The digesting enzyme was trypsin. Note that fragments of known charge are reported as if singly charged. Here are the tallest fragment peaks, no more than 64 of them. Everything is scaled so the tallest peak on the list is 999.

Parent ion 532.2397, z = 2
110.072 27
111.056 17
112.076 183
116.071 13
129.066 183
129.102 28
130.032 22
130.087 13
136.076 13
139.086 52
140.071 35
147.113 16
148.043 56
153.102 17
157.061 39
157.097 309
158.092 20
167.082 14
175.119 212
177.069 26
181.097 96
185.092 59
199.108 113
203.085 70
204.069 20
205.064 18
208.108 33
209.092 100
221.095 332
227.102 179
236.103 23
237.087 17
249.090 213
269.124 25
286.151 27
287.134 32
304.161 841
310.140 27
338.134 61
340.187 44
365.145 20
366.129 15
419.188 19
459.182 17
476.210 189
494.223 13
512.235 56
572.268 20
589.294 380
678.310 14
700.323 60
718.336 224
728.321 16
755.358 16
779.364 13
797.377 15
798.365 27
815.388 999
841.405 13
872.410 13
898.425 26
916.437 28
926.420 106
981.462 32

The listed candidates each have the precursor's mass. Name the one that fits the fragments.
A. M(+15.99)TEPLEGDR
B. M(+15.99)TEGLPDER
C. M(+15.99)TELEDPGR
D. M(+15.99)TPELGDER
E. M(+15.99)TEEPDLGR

It's D: M(+15.99)TPELGDER.

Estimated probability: 0.99
Labelled peaks: 815.388 [y7]; 304.161 [y2]; 589.294 [y5]; 221.095 [a2]; 718.336 [y6]; 249.090 [b2]; 175.119 [y1]; 476.210 [y4]; 227.102 [int PE]; 199.108 [int TP]; 209.092 [int PE-H2O]; 181.097 [int TP-H2O]; 700.323 [y6-H2O]; 185.092 [b2-CH4SO]; 512.235 [int PELGD]; 340.187 [int PEL]; 287.134 [y2-NH3]; 916.437 [y8]; 798.365 [y7-NH3]; 286.151 [y2-H2O]; 898.425 [y8-H2O]; 572.268 [y5-NH3]; 158.092 [y1-NH3]; 419.188 [y3]; 459.182 [y4-NH3]; 797.377 [y7-H2O]